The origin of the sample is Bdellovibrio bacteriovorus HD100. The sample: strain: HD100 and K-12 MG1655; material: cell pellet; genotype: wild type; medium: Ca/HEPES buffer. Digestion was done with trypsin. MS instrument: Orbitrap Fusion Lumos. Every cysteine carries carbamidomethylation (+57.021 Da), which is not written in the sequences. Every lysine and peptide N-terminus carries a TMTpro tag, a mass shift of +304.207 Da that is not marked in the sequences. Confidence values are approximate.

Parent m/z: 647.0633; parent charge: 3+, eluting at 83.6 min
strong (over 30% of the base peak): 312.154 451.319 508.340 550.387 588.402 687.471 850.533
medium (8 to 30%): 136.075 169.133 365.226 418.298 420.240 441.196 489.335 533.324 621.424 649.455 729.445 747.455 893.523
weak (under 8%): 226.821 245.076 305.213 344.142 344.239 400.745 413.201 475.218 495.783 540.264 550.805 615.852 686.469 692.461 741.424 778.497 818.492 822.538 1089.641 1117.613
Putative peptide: LAVVYPVDEVVK, 0.99
PTMs: only the fixed ones; Intensity explained: 73%; Cleavages seen: 10 of 11; Protein: DNA 3'-5' helicase (Bd3139, Q6MIL6); Protein positions: 972-983; Residues whose order the peaks leave open: P6-V7
What each peak is: {"451.319": "y(1)", "550.387": "y(2)", "649.455": "y(3)", "778.497": "y(4)", "893.523": "y(5)", "1089.641": "y(7)", "418.298": "b(1)", "489.335": "b(2)", "588.402": "b(3)", "687.471": "b(4)", "850.533": "b(5)", "822.538": "a(5)", "245.076": "internal-DE", "312.154": "internal-PVD", "344.142": "internal-VDE", "441.196": "internal-PVDE", "475.218": "internal-YPVD", "540.264": "internal-PVDEV", "136.075": "immonium Y", "305.213": "tag ion"}
Apparently also in the isolation window: DLLTANGQIFTVQGEAIGK/4 at m/z 646.62, with y(2) 508.340, b(2) 533.324, y(3) 621.424, y(4) 692.461, b(4) 747.455, b(5) 818.492, b(8) 1117.613